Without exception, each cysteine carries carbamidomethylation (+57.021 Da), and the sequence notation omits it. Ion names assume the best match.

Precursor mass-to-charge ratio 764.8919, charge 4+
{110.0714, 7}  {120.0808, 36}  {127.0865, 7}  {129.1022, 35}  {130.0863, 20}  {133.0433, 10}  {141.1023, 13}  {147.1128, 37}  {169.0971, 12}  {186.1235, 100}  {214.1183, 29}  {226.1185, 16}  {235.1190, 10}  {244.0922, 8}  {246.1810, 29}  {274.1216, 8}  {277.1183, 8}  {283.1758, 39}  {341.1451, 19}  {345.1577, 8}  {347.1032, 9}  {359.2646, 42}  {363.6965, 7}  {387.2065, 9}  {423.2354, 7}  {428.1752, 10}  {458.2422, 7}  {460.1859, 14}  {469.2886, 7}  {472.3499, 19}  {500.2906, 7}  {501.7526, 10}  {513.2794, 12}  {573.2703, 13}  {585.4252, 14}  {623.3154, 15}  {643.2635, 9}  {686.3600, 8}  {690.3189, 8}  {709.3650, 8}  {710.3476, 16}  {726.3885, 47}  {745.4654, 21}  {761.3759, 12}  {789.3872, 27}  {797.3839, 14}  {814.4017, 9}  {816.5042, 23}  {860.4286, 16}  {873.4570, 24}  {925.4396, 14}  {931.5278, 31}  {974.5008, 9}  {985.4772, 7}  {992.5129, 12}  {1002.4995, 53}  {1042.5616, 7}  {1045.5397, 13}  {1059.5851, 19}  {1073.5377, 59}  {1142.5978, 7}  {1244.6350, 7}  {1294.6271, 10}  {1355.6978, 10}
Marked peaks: 147.1128 -> y1 | 246.1810 -> y2 | 359.2646 -> y3 | 472.3499 -> y4 | 745.4654 -> y6 | 816.5042 -> y7 | 931.5278 -> y8 | 1059.5851 -> y9 | 992.5129 -> y18(2+) | 1294.6271 -> y23(2+) | 214.1183 -> b2 | 469.2886 -> b4 | 726.3885 -> b6 | 363.6965 -> b6(2+) | 873.4570 -> b7 | 1002.4995 -> b8 | 501.7526 -> b8(2+) | 1073.5377 -> b9 | 1355.6978 -> b12 | 129.1022 -> y1-H2O | 130.0863 -> y1-NH3 | 1042.5616 -> y9-NH3 | 709.3650 -> b6-NH3 | 985.4772 -> b8-NH3 | 186.1235 -> a2 | 974.5008 -> a8 | 1045.5397 -> a9 | 141.1023 -> int. AP-CO | 169.0971 -> int. AP | 226.1185 -> int. PQ | 244.0922 -> int. QD | 274.1216 -> int. CL | 277.1183 -> int. EF | 283.1758 -> int. PGK | 341.1451 -> int. PQD | 345.1577 -> int. ACL | 347.1032 -> int. DAC | 387.2065 -> int. CLI | 428.1752 -> int. PQDS | 458.2422 -> int. ACLI | 460.1859 -> int. DACL | 500.2906 -> int. CLIL | 513.2794 -> int. VRQE | 623.3154 -> int. PGKPQD | 643.2635 -> int. PQDSSQ | 120.0808 -> imm. F | 133.0433 -> imm. C(cam)
Ranked matches:
1. NVVRQEFEAPGKPQDSSQQDACLILVK - very high
Monoisotopic mass: 3055.5397 Da | Mass error: -0.4 ppm | Intensity explained: 83% | Cleavages seen: 15 of 26 | Precursor neutral mass: 3055.538 Da | Order taken from the database: N1-V2, V3-R4, Q5-E6, P10-K12, P13-Q18, C22-L23

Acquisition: Experimental condition: run type: standard. Fragmentation was carried out by HCD. Sample: chemically synthesised peptides.